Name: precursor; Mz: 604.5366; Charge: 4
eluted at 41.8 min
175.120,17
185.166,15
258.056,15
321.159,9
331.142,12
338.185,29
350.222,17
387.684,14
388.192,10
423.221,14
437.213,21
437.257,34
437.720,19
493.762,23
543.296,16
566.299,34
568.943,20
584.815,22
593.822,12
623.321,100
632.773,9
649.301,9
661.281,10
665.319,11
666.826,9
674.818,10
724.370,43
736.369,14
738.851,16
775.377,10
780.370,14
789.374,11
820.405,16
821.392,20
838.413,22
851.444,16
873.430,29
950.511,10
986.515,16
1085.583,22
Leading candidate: VLHEAEGHIVTC(cm)ETNTGEVYR
Probability correct: 0.99
Close rivals: -
Mods: carboxymethylation on C12 | Calculated monoisotopic mass: 2414.1172 Da | Share of listed intensity explained: 73% | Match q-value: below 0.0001 | Precursor neutral mass: 2414.117 Da | Order not shown by the fragments: V1-H3, E4-G7, C12-E13
Ions assigned: y1 = 175.12, a2 = 185.17, y2-NH3 = 321.16, y2 = 338.19, b3 = 350.22, y3 = 437.26, b9^2 = 493.76, b10^2 = 543.30, y4 = 566.30, b11-H2O^2 = 584.82, b11^2 = 593.82, y5 = 623.32, b12-H2O^2 = 665.32, y6 = 724.37, b7 = 736.37, b13^2 = 738.85, b14-H2O^2 = 780.37, b14^2 = 789.37, y7-H2O = 820.41, y7-NH3 = 821.39, y7 = 838.41, b8 = 873.43, b9 = 986.52, b10 = 1085.58

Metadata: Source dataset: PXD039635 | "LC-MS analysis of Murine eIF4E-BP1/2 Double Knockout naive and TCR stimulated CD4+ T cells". Organism: Mus musculus. Sample details: material: CD4+ T cells. The proteins were cleaved with trypsin. Measurements were performed with Orbitrap Fusion as the instrument.